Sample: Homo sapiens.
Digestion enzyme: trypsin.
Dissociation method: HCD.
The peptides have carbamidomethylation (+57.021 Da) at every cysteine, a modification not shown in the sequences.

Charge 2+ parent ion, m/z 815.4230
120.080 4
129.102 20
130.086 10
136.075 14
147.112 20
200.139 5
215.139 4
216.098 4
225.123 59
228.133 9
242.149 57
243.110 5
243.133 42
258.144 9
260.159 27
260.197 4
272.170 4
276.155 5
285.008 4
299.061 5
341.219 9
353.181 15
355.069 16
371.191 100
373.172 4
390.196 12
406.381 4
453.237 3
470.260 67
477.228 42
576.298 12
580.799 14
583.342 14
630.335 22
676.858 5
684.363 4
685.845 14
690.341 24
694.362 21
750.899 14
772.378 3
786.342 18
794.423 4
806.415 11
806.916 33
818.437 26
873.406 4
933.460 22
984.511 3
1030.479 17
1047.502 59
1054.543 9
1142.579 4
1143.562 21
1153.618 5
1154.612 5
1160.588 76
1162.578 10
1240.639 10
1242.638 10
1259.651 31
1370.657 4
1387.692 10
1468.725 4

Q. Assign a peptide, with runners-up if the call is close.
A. (+42.01)-SLQVLNDKNVSNEK [99%]

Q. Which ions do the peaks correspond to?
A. y1-H2O at 129.102, y1-NH3 at 130.086, y1 at 147.112, int QV-CO at 200.139, a2 at 215.139, b2-H2O at 225.123, int QV at 228.133, int LQ at 242.149, b2 at 243.133, y2-H2O at 258.144, y2 at 276.155, int LQV at 341.219, b3-H2O at 353.181, b3 at 371.191, y3-NH3 at 373.172, y3 at 390.196, b4-NH3 at 453.237, b4 at 470.260, y4 at 477.228, y5 at 576.298, y10²⁺ at 580.799, b5 at 583.342, y11²⁺ at 630.335, y12-NH3²⁺ at 685.845, y6 at 690.341, y12²⁺ at 694.362, y13²⁺ at 750.899, prec-H2O²⁺ at 806.415, prec-NH3²⁺ at 806.916, y7 at 818.437, y8 at 933.460, y9-NH3 at 1030.479, y9 at 1047.502, b9 at 1054.543, y10-H2O at 1142.579, y10-NH3 at 1143.562, b10 at 1153.618, b10 13C at 1154.612, y10 at 1160.588, b11 at 1240.639, y11-NH3 at 1242.638, y11 at 1259.651